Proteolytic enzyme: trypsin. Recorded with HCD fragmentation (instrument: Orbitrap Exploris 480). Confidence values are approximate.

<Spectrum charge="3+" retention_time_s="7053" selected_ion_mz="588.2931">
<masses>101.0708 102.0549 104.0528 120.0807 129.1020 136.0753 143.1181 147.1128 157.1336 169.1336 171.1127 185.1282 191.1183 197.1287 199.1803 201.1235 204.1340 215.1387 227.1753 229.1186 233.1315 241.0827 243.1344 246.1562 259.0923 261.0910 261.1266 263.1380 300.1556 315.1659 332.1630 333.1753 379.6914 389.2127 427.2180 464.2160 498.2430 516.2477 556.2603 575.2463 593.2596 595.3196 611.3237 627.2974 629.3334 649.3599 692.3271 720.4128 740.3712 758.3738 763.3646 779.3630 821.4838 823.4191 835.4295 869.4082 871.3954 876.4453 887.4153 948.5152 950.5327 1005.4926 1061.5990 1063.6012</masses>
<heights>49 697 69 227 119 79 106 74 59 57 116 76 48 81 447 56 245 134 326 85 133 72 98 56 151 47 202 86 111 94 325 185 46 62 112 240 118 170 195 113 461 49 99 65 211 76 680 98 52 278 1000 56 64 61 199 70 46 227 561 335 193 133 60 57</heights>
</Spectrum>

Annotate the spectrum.
147.1128 y1 | 204.1340 y2 | 333.1753 y3 | 464.2160 y4 | 593.2596 y5 | 692.3271 y6 | 763.3646 y7 | 876.4453 y8 | 1005.4926 y9 | 261.1266 b2 | 332.1630 b3 | 516.2477 b5 | 629.3334 b6 | 758.3738 b7 | 887.4153 b8 | 129.1020 y1-H2O | 315.1659 y3-H2O | 575.2463 y5-H2O | 197.1287 b2-CH4SO | 611.3237 b6-H2O | 823.4191 b8-CH4SO | 869.4082 b8-H2O | 233.1315 a2 | 143.1181 AV-CO internal | 157.1336 IA-CO internal | 171.1127 AV internal | 185.1282 IA internal | 201.1235 SL internal | 215.1387 LE-CO internal | 229.1186 VE internal | 241.0827 EE-H2O internal | 243.1344 LE internal | 259.0923 EE internal | 261.0910 EM internal | 300.1556 AVE internal | 427.2180 PSLE internal | 556.2603 PSLEE internal | 102.0549 imm(E) | 104.0528 imm(M)

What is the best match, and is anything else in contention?
1. M[+15.9949]IAPSLEEIAVEMEGK | 0.99

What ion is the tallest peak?
m/z 763.3646 is labelled y7, which refers to the last 7 residues (AVEMEGK), charge 1+.

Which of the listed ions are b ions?
b2, b3, b5, b6, b7 and b8.

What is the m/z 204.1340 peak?
The identity of the m/z 204.1340 peak is y2: the last 2 residues (GK), charge 1+.